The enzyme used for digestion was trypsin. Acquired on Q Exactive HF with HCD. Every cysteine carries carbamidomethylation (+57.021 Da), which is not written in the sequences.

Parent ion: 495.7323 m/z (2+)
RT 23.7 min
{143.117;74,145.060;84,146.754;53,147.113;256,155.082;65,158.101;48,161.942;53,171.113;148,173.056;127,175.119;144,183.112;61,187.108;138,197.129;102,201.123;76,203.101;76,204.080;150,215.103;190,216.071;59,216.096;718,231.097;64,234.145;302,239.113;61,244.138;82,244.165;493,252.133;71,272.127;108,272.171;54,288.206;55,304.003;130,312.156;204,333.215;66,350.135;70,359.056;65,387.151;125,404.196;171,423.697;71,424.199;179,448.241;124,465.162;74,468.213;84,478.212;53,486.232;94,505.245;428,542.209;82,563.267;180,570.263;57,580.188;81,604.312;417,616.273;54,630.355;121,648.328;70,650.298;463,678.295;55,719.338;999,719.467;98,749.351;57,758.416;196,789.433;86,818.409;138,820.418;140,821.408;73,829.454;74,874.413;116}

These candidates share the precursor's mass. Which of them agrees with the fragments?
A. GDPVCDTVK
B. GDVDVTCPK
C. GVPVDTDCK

Best fit: B

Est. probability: 0.99
Peak labels: 145.060 = a2, 147.113 = y1, 173.056 = b2, 244.165 = y2, 272.127 = b3, 387.151 = b4, 404.196 = y3, 468.213 = b5-H2O, 505.245 = y4, 604.312 = y5, 719.338 = y6, 818.409 = y7